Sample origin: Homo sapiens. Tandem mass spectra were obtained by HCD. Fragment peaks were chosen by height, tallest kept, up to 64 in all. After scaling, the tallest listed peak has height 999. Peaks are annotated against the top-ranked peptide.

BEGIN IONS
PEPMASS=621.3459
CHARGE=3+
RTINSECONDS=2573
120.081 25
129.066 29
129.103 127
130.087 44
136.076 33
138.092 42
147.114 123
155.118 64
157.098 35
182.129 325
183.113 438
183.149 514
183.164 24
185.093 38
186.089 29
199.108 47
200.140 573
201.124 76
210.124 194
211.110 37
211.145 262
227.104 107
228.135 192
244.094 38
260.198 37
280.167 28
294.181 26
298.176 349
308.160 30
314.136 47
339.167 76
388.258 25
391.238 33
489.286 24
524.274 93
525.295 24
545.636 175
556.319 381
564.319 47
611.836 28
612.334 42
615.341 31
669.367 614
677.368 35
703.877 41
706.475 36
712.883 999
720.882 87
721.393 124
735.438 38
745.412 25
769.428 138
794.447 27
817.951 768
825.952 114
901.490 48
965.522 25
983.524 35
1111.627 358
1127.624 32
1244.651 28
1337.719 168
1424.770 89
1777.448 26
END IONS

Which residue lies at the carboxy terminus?
Lysine (K)

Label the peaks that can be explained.
147.114,y1
260.198,y2
391.238,y3
901.490,y7
1111.627,y9
556.319,y9^2
1337.719,y11
669.367,y11^2
1424.770,y12
712.883,y12^2
769.428,y13^2
817.951,y14^2
545.636,y14^3
228.135,b2
525.295,b5
129.103,y1-H2O
130.087,y1-NH3
611.836,y10-H2O^2
612.334,y10-NH3^2
703.877,y12-H2O^2
210.124,b2-H2O
211.110,b2-NH3
308.160,b3-NH3
200.140,a2
615.341,prec-H2O^3
157.098,int SP-CO
183.113,int IS-H2O
183.149,int PI-CO
185.093,int SP
199.108,int PE-CO
201.124,int IS
211.145,int PI
227.104,int PE
280.167,int PIS-H2O
298.176,int PIS
314.136,int SPE
524.274,int PISPE

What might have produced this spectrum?
QVPISPEPLQRPEMLK
Estimated probability: 99%